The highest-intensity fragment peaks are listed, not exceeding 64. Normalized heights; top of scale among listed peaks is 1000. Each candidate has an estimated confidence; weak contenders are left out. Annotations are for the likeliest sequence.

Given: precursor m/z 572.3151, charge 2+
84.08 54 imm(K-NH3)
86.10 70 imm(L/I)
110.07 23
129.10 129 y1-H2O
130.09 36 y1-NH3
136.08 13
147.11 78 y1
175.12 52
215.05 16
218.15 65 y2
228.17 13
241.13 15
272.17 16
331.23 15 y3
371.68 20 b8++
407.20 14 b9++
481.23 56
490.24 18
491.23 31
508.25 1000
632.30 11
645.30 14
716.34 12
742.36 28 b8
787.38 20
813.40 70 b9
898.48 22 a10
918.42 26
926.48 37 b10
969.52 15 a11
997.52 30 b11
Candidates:
1) RSQANGAGALAK (90%)
Matched intensity: 34%; Bonds covered: 4 of 11; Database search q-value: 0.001; Source protein: Poly(A)-specific ribonuclease PARN (Parn, Q8VDG3); Residues: 150-161; Organism: Mus musculus; Order not shown by the fragments: R1-G8

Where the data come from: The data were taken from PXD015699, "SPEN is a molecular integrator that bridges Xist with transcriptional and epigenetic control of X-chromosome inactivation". The sample is from Mus musculus. Sample conditions: material: nuclear extract; extract: GFP-trap immunoprecipitate. The digestion used trypsin. The instrument was Q Exactive HF-X, and the fragmentation method was HCD.